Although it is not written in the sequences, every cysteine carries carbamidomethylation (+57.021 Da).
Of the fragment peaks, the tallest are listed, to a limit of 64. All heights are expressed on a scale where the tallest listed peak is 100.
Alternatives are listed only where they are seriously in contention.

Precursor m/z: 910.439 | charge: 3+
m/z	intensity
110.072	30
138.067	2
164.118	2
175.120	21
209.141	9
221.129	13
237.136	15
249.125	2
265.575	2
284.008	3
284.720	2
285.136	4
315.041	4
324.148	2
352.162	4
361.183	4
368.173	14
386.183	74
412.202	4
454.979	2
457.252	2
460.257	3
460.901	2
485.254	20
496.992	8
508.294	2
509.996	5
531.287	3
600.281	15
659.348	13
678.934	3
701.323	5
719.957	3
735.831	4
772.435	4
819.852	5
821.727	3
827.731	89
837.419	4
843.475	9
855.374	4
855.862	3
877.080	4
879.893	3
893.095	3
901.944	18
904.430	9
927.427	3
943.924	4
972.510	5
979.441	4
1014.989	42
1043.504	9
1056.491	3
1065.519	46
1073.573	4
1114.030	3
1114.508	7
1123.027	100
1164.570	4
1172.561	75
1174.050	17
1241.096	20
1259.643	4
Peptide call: TFHVDTPEEREEWTEAIQAVADR 0.99
Mods: none | Explained intensity: 87% | Species: Homo sapiens
Peak assignments:
110.072	30	imm(H)
138.067	2	?
164.118	2	?
175.120	21	y1
209.141	9	internal HV-CO
221.129	13	a2
237.136	15	internal HV
249.125	2	b2
265.575	2	?
284.008	3	?
284.720	2	?
285.136	4	internal FH
315.041	4	?
324.148	2	?
352.162	4	internal HVD
361.183	4	y3
368.173	14	b3-H2O
386.183	74	b3
412.202	4	?
454.979	2	?
457.252	2	?
460.257	3	y4
460.901	2	?
485.254	20	b4
496.992	8	?
508.294	2	?
509.996	5	?
531.287	3	y5
600.281	15	b5
659.348	13	y6
678.934	3	?
701.323	5	b6
719.957	3	?
735.831	4	b12++
772.435	4	y7
819.852	5	?
821.727	3	?
827.731	89	y21+++
837.419	4	y14++
843.475	9	y8
855.374	4	?
855.862	3	?
877.080	4	?
879.893	3	?
893.095	3	?
901.944	18	y15++
904.430	9	parent-H2O+++
927.427	3	b8
943.924	4	b15++
972.510	5	y9
979.441	4	b16++
1014.989	42	y17++
1043.504	9	?
1056.491	3	?
1065.519	46	y18++
1073.573	4	y10
1114.030	3	y19-H2O++
1114.508	7	y19-NH3++
1123.027	100	y19++
1164.570	4	?
1172.561	75	y20++
1174.050	17	?
1241.096	20	y21++
1259.643	4	y11

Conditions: Organism of origin: Homo sapiens. Enzymatic digestion was performed using trypsin. The technique used to fragment the peptides was HCD.